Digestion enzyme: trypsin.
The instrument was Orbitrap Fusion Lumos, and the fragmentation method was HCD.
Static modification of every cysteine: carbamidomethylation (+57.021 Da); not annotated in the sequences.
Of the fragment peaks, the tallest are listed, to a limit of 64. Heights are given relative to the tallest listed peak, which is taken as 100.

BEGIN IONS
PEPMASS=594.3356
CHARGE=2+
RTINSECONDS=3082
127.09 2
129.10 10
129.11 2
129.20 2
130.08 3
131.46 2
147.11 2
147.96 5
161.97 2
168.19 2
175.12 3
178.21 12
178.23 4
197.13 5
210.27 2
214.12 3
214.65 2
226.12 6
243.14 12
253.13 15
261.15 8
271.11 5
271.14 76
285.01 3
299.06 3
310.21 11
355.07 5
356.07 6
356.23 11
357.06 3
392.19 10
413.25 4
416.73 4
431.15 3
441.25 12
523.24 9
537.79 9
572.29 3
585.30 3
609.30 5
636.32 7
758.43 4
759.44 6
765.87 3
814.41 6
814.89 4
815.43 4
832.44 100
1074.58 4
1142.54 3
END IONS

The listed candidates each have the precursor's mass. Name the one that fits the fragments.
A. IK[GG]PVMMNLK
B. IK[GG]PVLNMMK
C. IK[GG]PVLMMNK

(C)
A count of matched b and y ions gives 7 for A, 8 for B and 10 for C.

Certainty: 0.99
Peak identities: 832.44 y7+; 243.14 y2-H2O+; 441.25 int PVLM; 310.21 int PVL; 356.23 b2+; 392.19 y3+; 129.10 y1-H2O+; 523.24 y4+; 537.79 y8++; 261.15 y2+; 636.32 y5+; 197.13 int PV; 416.73 y7++; 1074.58 y8+; 130.08 y1-NH3+; 147.11 y1+